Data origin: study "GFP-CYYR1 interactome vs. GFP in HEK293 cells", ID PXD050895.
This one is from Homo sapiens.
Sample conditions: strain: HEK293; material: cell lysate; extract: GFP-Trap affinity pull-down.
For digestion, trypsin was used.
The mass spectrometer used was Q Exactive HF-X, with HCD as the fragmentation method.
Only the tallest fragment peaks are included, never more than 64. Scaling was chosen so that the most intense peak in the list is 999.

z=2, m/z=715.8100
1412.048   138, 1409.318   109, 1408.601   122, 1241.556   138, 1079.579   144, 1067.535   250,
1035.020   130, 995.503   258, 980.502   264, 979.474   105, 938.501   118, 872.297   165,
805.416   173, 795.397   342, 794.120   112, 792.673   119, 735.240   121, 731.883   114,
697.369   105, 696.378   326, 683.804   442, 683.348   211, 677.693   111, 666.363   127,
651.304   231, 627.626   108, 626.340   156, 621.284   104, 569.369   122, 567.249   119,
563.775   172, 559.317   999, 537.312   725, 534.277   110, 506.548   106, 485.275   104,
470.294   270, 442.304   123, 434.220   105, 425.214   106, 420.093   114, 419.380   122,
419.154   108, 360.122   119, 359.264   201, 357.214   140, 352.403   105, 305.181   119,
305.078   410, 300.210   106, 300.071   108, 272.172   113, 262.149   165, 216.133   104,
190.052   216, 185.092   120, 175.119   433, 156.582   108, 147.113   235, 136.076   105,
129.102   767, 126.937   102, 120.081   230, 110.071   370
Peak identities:
m/z 175.119: y1
m/z 262.149: y2
m/z 559.317: y5
m/z 696.378: y6
m/z 995.503: y9
m/z 563.775: y10^2+
m/z 1241.556: y11
m/z 621.284: y11^2+
m/z 190.052: b1
m/z 305.078: b2
m/z 735.240: b6
m/z 872.297: b7
m/z 683.804: prec-CH4SO^2+
m/z 110.071: immonium H
Proposed peptide: [+42.0106]-M[+15.9949]DMGNQHPSISR, almost certain
Backbone bonds with an ion: 7 of 11
Protein: BAG family molecular chaperone regulator 5 (BAG5, Q9UL15)
Organism: Homo sapiens
Probably mixed in: DRPVSQPSLVGSKEEPPPAR [z=3] - y5 537.312, b6 683.348, y7 795.397, b10 1079.579